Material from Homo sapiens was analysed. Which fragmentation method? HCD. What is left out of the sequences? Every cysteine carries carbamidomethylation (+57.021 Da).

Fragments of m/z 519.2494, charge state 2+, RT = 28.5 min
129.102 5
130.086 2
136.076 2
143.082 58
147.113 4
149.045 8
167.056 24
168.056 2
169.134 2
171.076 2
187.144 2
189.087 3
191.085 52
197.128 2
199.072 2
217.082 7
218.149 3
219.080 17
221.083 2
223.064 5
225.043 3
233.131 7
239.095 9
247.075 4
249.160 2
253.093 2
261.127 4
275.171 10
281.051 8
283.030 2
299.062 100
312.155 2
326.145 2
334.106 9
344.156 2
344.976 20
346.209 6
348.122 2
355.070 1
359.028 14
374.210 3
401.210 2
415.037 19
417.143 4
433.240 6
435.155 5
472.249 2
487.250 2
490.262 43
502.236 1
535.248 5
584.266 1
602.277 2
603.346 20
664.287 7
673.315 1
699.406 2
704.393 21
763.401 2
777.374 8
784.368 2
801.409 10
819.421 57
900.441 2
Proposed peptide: SMDTLGSAGAK, almost certain
Chemical formula: C41H72N12O17S
Theoretical neutral mass: 1036.4859 Da
Share of listed intensity explained: 46%
Protein's organism: Homo sapiens
Precursor neutral mass: 1036.484 Da
Residues whose order the peaks leave open: S1-M2
Peaks accounted for:
129.102 5 y(1)-H2O
130.086 2 y(1)-NH3
136.076 2 ?
143.082 58 ?
147.113 4 y(1)
149.045 8 ?
167.056 24 ?
168.056 2 ?
169.134 2 ?
171.076 2 ?
187.144 2 ?
189.087 3 internal-DT-CO
191.085 52 a(2)
197.128 2 ?
199.072 2 internal-DT-H2O
217.082 7 internal-DT
218.149 3 y(2)
219.080 17 b(2)
221.083 2 ?
223.064 5 ?
225.043 3 ?
233.131 7 ?
239.095 9 ?
247.075 4 internal-MD
249.160 2 ?
253.093 2 ?
261.127 4 ?
275.171 10 y(3)
281.051 8 ?
283.030 2 ?
299.062 100 ?
312.155 2 ?
326.145 2 ?
334.106 9 b(3)
344.156 2 ?
344.976 20 ?
346.209 6 y(4)
348.122 2 internal-MDT
355.070 1 ?
359.028 14 ?
374.210 3 ?
401.210 2 y(9)-H2O 2+
415.037 19 ?
417.143 4 b(4)-H2O
433.240 6 y(5)
435.155 5 b(4)
472.249 2 y(6)-H2O
487.250 2 ?
490.262 43 y(6)
502.236 1 ?
535.248 5 ?
584.266 1 ?
602.277 2 ?
603.346 20 y(7)
664.287 7 ?
673.315 1 ?
699.406 2 ?
704.393 21 y(8)
763.401 2 ?
777.374 8 ?
784.368 2 ?
801.409 10 y(9)-H2O
819.421 57 y(9)
900.441 2 ?